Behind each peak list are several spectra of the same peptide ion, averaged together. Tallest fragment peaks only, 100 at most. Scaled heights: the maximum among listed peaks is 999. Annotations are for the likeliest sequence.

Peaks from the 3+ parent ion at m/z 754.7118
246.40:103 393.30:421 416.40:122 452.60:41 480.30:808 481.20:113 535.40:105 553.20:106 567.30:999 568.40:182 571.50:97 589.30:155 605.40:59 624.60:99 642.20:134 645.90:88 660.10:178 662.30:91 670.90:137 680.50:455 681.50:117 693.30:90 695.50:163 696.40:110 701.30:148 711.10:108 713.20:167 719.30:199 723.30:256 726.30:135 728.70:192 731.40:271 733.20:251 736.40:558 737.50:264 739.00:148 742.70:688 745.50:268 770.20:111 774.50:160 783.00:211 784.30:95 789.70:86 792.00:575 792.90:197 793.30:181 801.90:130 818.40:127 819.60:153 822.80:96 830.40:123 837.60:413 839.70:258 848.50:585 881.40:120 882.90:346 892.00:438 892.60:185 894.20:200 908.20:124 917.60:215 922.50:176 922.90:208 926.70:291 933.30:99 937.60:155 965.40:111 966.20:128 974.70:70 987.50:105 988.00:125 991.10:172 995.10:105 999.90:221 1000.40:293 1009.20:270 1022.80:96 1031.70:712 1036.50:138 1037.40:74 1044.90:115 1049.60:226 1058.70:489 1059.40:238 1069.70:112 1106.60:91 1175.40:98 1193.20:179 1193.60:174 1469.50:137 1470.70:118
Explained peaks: y3 393.30 | y4 480.30 | y4 isotope 481.20 | y9 2+ 535.40 | y5 567.30 | y5 isotope 568.40 | b6 589.30 | b13 2+ 670.90 | y6 680.50 | y6 isotope 681.50 | b8 731.40 | b15-H2O 2+ 783.00 | b15 2+ 792.00 | y14 2+ 801.90 | b9 818.40 | y15 2+ 837.60 | b16 2+ 848.50 | b17-H2O 2+ 882.90 | b17 2+ 892.00 | y16 2+ 894.20 | y8 922.50 | y17 2+ 937.60 | y18 2+ 988.00 | b19 2+ 1009.20 | y19 2+ 1031.70 | b20-H2O 2+ 1049.60 | b20 2+ 1058.70 | y9 1069.70 | b12 1193.60
Candidate: AESTSLAASDFIFEILSSM[+15.9949]VK
Confidence in the match: 0.99
Could also be: none close
Modified residues: oxidation on M19
Theoretical neutral mass: 2261.1137 Da
Backbone bonds with an ion: 16 of 20
Source protein: Putative agmatinase 2 (SPBC8E4.03, O42887)
Taxon: Schizosaccharomyces pombe
Stretches of unproven order: A1-E2, D10-I12, E14-I15

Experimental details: This sample is of Schizosaccharomyces pombe origin. Fragmentation was done with CID. The fragment scans are low resolution (about ±0.5 m/z).